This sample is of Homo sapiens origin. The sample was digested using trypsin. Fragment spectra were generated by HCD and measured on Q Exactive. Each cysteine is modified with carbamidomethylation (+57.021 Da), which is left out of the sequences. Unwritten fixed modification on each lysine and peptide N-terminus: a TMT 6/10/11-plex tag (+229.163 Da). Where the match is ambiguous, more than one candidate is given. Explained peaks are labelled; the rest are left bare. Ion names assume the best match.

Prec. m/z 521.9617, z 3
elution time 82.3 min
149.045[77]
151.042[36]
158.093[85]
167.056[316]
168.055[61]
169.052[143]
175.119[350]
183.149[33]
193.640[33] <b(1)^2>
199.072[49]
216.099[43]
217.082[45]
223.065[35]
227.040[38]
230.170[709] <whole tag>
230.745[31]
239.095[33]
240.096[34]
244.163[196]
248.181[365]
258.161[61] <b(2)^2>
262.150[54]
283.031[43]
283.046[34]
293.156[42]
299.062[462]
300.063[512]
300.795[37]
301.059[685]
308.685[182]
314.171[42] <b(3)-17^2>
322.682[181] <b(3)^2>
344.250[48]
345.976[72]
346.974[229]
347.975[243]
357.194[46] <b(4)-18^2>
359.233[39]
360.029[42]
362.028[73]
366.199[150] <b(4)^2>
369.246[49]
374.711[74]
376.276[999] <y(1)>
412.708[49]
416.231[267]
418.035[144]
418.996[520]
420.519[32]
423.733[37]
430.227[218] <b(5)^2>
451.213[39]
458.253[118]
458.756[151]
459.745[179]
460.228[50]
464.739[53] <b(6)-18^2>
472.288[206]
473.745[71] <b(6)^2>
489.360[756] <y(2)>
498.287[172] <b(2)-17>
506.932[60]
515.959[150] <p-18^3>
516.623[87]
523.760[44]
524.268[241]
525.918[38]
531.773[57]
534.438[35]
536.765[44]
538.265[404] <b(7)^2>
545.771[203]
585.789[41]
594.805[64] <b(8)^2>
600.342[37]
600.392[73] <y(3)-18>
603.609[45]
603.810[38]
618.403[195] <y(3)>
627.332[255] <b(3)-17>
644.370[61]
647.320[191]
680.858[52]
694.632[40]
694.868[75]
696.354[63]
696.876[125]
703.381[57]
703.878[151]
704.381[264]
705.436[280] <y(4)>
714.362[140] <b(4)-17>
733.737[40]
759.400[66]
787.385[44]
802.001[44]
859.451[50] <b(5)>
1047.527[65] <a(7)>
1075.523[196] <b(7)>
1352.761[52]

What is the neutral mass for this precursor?
The value is 1562.863 Da, the product of (m/z − 1.00728) and 3.

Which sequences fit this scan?
REESQSEIK 0.99
Looks chimeric with: STNDRDATPLSR (3+), giving 175.119 = y(1), 262.150 = y(2), 472.288 = y(4), 644.370 = y(6), 647.320 = b(4), 759.400 = y(7)